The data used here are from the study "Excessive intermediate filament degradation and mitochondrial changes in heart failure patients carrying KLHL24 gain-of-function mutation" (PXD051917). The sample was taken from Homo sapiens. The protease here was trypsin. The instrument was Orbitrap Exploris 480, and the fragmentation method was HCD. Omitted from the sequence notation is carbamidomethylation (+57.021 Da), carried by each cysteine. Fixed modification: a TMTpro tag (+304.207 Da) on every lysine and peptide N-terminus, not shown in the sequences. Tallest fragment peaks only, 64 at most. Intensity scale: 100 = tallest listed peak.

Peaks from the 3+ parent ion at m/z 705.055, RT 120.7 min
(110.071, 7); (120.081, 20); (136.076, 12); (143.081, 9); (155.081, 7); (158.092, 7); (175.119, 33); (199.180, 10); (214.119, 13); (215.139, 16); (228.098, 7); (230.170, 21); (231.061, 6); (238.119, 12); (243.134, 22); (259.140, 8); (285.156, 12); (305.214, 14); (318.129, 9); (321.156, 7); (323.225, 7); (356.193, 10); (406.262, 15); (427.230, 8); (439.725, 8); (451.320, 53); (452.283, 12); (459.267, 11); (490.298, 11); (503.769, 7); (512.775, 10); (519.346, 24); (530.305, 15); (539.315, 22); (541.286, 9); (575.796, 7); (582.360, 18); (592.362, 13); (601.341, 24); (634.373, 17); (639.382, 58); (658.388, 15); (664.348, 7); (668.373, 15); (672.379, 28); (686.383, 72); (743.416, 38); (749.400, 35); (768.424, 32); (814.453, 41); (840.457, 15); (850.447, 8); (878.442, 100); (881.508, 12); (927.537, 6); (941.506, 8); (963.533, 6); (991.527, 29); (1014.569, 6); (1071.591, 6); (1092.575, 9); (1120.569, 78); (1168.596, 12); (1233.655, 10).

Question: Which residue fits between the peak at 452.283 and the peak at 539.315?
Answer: The two peaks differ by 87.032; this matches serine (S), residue mass 87.032.

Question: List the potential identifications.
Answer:
1) FSFPGTTGSLAAAAAAAAAR (prob. 0.90)

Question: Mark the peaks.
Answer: imm(F) (120.081) | y1-NH3 (158.092) | y1 (175.119) | internal AAA (214.119) | internal AAAA (285.156) | intact tag (305.214) | b1 (452.283) | y5 (459.267) | y6 (530.305) | b2 (539.315) | y7 (601.341) | a3 (658.388) | b3-H2O (668.373) | y8 (672.379) | b3 (686.383) | y9 (743.416) | y10 (814.453) | b5 (840.457) | y11 (927.537) | b6 (941.506) | y12 (1014.569) | y13 (1071.591) | b9-H2O (1168.596)

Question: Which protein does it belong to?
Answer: Transcription factor GATA-4 (GATA4, P43694), residues 108 to 127.

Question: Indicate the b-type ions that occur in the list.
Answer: b1, b2, b3, b5 and b6.

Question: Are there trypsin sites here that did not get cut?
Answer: None were missed.